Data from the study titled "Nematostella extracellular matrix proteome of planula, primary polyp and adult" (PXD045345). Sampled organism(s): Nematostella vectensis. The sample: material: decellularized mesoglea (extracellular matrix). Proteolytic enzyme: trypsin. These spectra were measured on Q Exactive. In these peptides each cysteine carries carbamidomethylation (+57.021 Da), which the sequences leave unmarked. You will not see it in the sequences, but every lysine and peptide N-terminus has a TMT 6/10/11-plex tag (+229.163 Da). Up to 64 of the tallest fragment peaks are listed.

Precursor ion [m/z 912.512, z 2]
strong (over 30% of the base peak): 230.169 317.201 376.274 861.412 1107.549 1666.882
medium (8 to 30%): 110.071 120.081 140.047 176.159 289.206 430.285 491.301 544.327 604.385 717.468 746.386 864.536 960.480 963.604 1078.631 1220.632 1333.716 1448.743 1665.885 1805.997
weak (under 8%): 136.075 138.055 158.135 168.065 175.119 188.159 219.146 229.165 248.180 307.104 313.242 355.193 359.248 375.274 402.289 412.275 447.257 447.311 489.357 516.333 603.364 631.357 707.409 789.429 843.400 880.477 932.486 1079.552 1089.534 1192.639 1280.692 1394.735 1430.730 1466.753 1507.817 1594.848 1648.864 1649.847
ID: SLNSDDVFILDK
Chance of being right: 99%
PTMs: only the fixed ones
Chemical formula: C76[13C]8H136N16[15N]2O26
Intensity explained: 79%
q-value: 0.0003
Protein: Gelsolin-like domain-containing protein (NEMVEDRAFT_v1g177729, A7RGU9)
Protein's organism: Nematostella vectensis
Precursor neutral mass: 1823.009 Da
Order taken from the database: none
Marked peaks: 376.27 -> y1, 491.30 -> y2, 604.39 -> y3, 717.47 -> y4, 864.54 -> y5, 963.60 -> y6, 1078.63 -> y7, 1280.69 -> y9, 1394.74 -> y10, 1507.82 -> y11, 317.20 -> b1, 430.29 -> b2, 544.33 -> b3, 631.36 -> b4, 746.39 -> b5, 861.41 -> b6, 960.48 -> b7, 1107.55 -> b8, 1220.63 -> b9, 1333.72 -> b10, 1448.74 -> b11, 359.25 -> y1-NH3, 412.28 -> b2-H2O, 843.40 -> b6-H2O, 1089.53 -> b8-H2O, 1430.73 -> b11-H2O, 289.21 -> a1, 402.29 -> a2, 516.33 -> a3, 603.36 -> a4, 932.49 -> a7, 1079.55 -> a8, 1192.64 -> a9, 120.08 -> F immonium, 230.17 -> tag ion